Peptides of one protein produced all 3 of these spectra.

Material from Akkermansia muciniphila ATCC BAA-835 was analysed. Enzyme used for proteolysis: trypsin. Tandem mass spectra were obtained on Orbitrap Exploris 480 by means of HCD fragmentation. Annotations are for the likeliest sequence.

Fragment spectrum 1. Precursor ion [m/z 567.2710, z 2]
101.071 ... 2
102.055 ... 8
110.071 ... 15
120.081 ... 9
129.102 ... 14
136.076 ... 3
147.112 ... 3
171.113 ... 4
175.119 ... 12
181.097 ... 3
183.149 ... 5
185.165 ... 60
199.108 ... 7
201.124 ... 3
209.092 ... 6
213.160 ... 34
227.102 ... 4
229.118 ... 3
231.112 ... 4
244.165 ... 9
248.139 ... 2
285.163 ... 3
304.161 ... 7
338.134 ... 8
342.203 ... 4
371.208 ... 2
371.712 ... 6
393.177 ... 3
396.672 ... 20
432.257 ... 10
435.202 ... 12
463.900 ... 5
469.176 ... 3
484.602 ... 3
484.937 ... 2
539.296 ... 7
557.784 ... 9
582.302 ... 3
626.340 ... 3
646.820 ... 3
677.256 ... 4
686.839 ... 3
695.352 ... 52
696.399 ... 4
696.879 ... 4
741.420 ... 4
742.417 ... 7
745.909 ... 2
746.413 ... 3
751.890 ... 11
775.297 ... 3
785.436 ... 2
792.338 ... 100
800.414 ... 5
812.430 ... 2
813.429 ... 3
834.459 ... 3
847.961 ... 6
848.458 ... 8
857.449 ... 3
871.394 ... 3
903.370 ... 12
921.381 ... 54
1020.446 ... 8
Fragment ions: {"175.119": "y1 +R", "304.161": "y2 +E", "435.202": "y3 +M", "792.338": "y6 +PEM", "396.672": "y6^2+", "921.381": "y7 +E", "1020.446": "y8 +V", "213.160": "b2 +LV", "342.203": "b3 +E", "903.370": "y7-H2O", "185.165": "a2", "199.108": "internal-EP-CO", "201.124": "internal-VE-CO", "209.092": "internal-EP-H2O", "227.102": "internal-EP", "229.118": "internal-VE", "102.055": "Imm-E"}
Sequences that fit:
- LVEPEMMER | secure, 99%

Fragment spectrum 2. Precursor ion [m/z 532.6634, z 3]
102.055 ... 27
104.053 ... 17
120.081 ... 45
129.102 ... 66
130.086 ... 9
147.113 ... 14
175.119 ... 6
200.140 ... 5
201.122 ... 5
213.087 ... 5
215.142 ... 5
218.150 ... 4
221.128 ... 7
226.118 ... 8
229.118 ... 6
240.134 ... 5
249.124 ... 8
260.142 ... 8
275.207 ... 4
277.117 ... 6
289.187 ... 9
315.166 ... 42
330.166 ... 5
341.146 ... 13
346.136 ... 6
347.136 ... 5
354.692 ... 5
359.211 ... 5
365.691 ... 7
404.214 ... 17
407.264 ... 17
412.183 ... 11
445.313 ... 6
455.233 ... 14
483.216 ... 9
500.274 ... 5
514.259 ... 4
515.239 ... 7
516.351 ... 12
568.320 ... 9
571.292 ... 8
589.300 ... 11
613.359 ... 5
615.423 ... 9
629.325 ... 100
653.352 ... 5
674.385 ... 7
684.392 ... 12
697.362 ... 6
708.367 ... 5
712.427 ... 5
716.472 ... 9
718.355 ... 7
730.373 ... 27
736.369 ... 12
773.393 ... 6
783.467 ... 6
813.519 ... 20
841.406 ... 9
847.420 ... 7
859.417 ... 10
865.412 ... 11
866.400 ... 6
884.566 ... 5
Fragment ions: {"147.113": "y1 +K", "275.207": "y2 +K", "445.313": "y4 +GL", "516.351": "y5 +A", "615.423": "y6 +V", "716.472": "y7 +T", "813.519": "y8 +P", "407.264": "y8^2+", "884.566": "y9 +A", "500.274": "b4", "613.359": "b5 +I", "712.427": "b6 +V", "783.467": "b7 +A", "129.102": "y1-H2O", "130.086": "y1-NH3", "215.142": "a2", "102.055": "Imm-E"}
Sequences that fit:
- IEKEIVAPTVAGLKK | secure, 99%
Probable second peptide in the scan: MKVETFETPQDAAK, 3+, precursor 532.26. Ions: y2 218.150, b2 260.142, y3 289.187, b3 359.211, y4 404.214, b5 589.300, y6 629.325, y7 730.373, b6 736.369, y8 859.417, b7 865.412

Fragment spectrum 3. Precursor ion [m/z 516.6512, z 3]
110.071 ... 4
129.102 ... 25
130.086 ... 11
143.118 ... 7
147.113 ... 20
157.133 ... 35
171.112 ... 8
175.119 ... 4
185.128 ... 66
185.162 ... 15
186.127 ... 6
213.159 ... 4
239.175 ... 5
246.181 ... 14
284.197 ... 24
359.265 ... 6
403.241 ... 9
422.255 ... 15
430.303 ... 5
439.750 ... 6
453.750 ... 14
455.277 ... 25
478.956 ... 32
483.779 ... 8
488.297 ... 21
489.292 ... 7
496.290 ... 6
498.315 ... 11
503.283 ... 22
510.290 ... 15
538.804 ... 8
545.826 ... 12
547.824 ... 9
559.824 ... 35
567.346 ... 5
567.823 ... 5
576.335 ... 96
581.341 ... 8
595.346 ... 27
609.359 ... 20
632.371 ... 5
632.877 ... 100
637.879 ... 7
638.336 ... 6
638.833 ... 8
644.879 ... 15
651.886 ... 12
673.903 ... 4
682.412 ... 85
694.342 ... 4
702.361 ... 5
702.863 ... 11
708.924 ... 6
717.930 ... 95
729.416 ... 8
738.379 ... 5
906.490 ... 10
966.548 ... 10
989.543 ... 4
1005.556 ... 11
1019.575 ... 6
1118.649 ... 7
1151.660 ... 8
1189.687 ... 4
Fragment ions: {"147.113": "y1 +K", "246.181": "y2 +V", "359.265": "y3 +L", "430.303": "y4 +A", "966.548": "y9", "483.779": "y9^2+", "547.824": "y10^2+ +K", "1151.660": "y11 +G", "576.335": "y11^2+", "632.877": "y12^2+ +I", "422.255": "y12^3+", "682.412": "y13^2+ +V", "455.277": "y13^3+", "717.930": "y14^2+ +A", "478.956": "y14^3+", "185.128": "b2 +IA", "284.197": "b3 +V", "1118.649": "b11", "559.824": "b11^2+", "1189.687": "b12 +A", "595.346": "b12^2+", "651.886": "b13^2+ +L", "129.102": "y1-H2O", "130.086": "y1-NH3", "567.823": "y11-NH3^2+", "673.903": "y13-NH3^2+", "708.924": "y14-H2O^2+", "157.133": "a2", "143.118": "internal-AV-CO", "171.112": "internal-AV", "213.159": "internal-VI", "110.071": "Imm-H"}
Sequences that fit:
- IAVIGKGGREHALVK | secure, 99%

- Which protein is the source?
  Phosphoribosylamine--glycine ligase (purD, B2UN65).

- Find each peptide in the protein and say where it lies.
  IAVIGKGGREHALVK (3-17), LVEPEMMER (233-241), IEKEIVAPTVAGLKK (242-256).

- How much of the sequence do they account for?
  Covered residues: 39/418 (9%).